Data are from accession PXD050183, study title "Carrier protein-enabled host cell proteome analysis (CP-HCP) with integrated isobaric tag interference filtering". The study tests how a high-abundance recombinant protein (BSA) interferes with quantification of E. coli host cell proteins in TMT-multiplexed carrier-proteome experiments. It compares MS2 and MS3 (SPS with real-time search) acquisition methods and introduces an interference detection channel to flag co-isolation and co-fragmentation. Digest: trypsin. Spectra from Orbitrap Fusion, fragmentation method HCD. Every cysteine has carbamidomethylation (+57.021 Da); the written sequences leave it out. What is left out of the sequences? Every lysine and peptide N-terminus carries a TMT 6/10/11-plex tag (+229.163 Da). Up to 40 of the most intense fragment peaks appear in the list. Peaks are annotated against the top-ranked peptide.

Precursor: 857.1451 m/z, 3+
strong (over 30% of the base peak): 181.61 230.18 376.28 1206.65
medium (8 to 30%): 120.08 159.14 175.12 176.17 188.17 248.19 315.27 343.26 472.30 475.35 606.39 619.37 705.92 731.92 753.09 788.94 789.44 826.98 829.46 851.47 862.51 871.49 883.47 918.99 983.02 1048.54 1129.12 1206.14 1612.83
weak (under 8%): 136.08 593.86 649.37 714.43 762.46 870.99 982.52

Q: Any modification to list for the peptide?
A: No, none to report.

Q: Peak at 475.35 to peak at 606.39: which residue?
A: Observed 131.04, residue mass 131.04, matched to methionine (M).

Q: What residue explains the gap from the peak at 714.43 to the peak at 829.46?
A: The observed gap, 115.03, agrees with the residue mass of aspartate (D), 115.03.

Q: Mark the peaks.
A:
376.28,y(1)
475.35,y(2)
606.39,y(3)
862.51,y(6)
870.99,y(11)^2+
343.26,b(1)
472.30,b(2)
714.43,b(4)
829.46,b(5)
593.86,b(6)^2+
731.92,b(8)^2+
788.94,b(9)^2+
982.52,b(13)^2+
315.27,a(1)
851.47,precursor-17^3+
120.08,imm. F
789.44,b(9)^2+ iso1
871.49,y(11)^2+ iso1
983.02,b(13)^2+ iso1

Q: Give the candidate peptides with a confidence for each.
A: IELEDKFENMGAQMVK
Estimated confidence: 99%
Runners-up: none close